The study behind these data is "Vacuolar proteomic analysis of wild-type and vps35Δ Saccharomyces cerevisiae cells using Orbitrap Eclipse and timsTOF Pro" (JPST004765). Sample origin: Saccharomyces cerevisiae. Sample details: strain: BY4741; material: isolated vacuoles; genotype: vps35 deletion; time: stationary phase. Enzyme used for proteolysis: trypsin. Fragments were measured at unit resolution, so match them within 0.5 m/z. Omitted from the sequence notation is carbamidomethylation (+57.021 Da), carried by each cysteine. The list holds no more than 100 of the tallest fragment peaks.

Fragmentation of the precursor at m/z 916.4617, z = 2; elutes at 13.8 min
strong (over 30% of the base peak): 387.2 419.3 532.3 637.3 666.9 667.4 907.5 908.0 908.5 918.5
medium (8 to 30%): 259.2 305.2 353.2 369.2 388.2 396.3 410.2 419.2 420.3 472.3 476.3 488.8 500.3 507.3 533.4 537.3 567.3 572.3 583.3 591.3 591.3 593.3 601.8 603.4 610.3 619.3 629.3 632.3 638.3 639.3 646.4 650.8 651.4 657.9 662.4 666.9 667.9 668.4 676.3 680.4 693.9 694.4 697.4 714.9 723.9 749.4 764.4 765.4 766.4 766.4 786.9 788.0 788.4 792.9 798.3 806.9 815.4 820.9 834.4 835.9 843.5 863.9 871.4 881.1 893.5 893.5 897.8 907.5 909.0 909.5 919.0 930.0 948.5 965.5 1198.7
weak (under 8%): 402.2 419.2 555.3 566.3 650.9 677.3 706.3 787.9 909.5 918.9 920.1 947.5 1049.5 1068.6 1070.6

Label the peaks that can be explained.
- 305.2: y3
- 419.3: y4
- 532.3: y5
- 603.4: y6
- 766.4: y7
- 666.9: y13^2
- 259.2: b2
- 387.2: b3
- 500.3: b4
- 637.3: b5
- 694.4: b6
- 765.4: b7
- 965.5: b9
- 650.9: b12^2
- 402.2: y4-NH3
- 749.4: y7-NH3
- 369.2: b3-H2O
- 619.3: b5-H2O
- 676.3: b6-H2O
- 834.4: b8-H2O
- 947.5: b9-H2O
- 948.5: b9-NH3
- 472.3: a4
- 907.5: precursor-H2O^2
- 388.2: b3+i
- 420.3: y4+i
- 533.4: y5+i
- 638.3: b5+i

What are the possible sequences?
- EEQIHGASLTYAINTGK (confident, 99%)

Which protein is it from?
Serine/threonine-protein kinase ENV7 (ENV7, Q12003), residues 305 to 321.